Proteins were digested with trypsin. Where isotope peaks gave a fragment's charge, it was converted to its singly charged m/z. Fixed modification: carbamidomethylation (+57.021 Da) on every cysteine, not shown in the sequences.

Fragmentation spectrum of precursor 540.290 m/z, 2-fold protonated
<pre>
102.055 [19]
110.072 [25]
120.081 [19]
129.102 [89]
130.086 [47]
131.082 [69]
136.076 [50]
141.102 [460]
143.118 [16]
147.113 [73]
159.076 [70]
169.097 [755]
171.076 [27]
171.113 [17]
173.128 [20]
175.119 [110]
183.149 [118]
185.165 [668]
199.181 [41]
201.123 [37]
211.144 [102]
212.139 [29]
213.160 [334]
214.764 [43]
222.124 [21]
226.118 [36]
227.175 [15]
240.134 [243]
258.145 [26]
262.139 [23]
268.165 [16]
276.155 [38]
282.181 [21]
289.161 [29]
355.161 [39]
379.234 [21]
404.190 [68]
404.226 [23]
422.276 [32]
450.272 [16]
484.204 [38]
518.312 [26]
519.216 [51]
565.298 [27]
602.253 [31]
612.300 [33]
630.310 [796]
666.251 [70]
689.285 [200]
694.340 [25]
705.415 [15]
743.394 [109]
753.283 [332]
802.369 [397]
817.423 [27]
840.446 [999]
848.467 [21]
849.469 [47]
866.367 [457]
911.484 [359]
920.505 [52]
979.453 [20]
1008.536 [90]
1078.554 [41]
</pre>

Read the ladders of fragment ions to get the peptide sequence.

A neutral mass of 1078.565 Da follows from the precursor at m/z 540.290 with charge 2+.

The y series goes from the C-terminus, and its starting value is water plus a proton (19.018):
y1 147.113: +128.095 = K
y2 276.155: +129.042 = E
y(n) 630.310: +354.155 = residues not identified by this step
y(n) 743.394: +113.084 = L/I
y(n) 840.446: +97.052 = P
y(n) 911.484: +71.038 = A
y(n) 1008.536: +97.052 = P
Last y -> MH+ (whole peptide): 71.04 = A

The b ions, taken from the N-terminus, build up from a proton (1.007):
b2 169.097: +168.090 = a mass that would fit A + P
b3 240.134: +71.037 = A
b5 450.272: +210.138 = a mass that would fit L/I + P

Combined: APAPL<354.155>EK. These steps give only the mass of each gap. L = Leu or Ile.

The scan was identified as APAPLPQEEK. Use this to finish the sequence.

354.155: PQE, 354.154 by calculation
Peptide mass: 1078.566 Da (calculated).

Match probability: 99%
Annotated peaks:
102.055 → Imm-E
129.102 → y1-H2O
130.086 → y1-NH3
141.102 → a2
147.113 → y1
169.097 → b2
183.149 → int(PL-CO)
211.144 → int(PL)
212.139 → a3
222.124 → b3-H2O
226.118 → int(PQ)
240.134 → b3
258.145 → y2-H2O
276.155 → y2
282.181 → int(APL)
355.161 → int(PQE)
379.234 → int(PAPL)
422.276 → a5
450.272 → b5
484.204 → int(PQEE)
565.298 → int(PLPQE)
612.300 → y5-H2O
630.310 → y5
694.340 → int(PLPQEE)
743.394 → y6
840.446 → y7
911.484 → y8
1008.536 → y9